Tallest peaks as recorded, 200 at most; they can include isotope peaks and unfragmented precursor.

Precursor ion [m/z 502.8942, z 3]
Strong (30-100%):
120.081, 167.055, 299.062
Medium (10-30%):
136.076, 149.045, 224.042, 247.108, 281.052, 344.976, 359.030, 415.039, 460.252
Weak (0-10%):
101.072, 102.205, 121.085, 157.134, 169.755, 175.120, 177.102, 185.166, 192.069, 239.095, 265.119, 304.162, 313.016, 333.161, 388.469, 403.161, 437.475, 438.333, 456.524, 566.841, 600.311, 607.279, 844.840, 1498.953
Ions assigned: y1 +R 175.120, y2 +E 304.162, y4 +GV 460.252, y5 +M[+15.9949] 607.279, y6-CH4SO 600.311, b3-H2O 403.161, a2 265.119, imm Q 101.072, imm F 120.081, imm Y 136.076, imm F M+1 121.085
Sequence: EYQGFAFGM[+15.9949]GVER
Probability: 0.90
Lower-ranked matches: nothing close
PTMs: oxidation on M9 | Molecular formula: C67H95N17O21S | Calculated monoisotopic mass: 1505.6609 Da | Precursor mass error: -0.1 ppm | Explained intensity: 29% | Protein match: Phenylalanine--tRNA ligase alpha subunit (pheS, P17921) | Measured neutral mass: 1505.661 Da | Order not shown by the fragments: E1-G8, G10-V11

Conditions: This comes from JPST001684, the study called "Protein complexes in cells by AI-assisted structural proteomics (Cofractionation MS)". The analysed material came from Bacillus subtilis subsp. subtilis str. 168. Sample conditions: strain: 168. The proteins had been digested by trypsin. The instrument in this experiment was Q Exactive.